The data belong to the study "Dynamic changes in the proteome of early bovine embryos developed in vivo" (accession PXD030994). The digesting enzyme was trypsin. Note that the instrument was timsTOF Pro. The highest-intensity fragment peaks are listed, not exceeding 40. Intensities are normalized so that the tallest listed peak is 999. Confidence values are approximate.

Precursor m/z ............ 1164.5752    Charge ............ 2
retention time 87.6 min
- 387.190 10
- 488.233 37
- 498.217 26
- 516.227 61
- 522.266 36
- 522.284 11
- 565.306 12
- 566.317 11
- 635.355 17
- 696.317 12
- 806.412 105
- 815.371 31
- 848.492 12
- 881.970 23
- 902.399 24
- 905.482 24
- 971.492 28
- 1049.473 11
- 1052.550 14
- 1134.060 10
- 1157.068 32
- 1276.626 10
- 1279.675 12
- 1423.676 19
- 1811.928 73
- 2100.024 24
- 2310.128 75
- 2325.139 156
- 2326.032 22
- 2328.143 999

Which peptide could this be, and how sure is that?
VEGTEPTTSFNLFVGNLNFNK [confident]

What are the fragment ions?
p: 2328.143
y7: 806.412
b5: 516.227
a5: 488.233
y4: 522.266
b8: 815.371
y17(2+): 971.492
b5-H2O: 498.217
y8: 905.482
b9: 902.399
y19: 2100.024
b13: 1423.676
y5: 635.355
y9: 1052.550
y11: 1279.675
b7-H2O: 696.317
b10: 1049.473
b4: 387.190
b12: 1276.626

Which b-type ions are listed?
b4, b5, b8, b9, b10, b12 and b13.

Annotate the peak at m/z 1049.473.
Peak at m/z 1049.473, assigned b10: the first 10 residues (VEGTEPTTSF), charge 1+.

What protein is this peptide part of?
Nucleolin (NCL, E1B8K6), residues 308 to 328.

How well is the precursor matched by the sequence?
The calculated m/z comes out at 1164.5790, for an error of -3.2 ppm.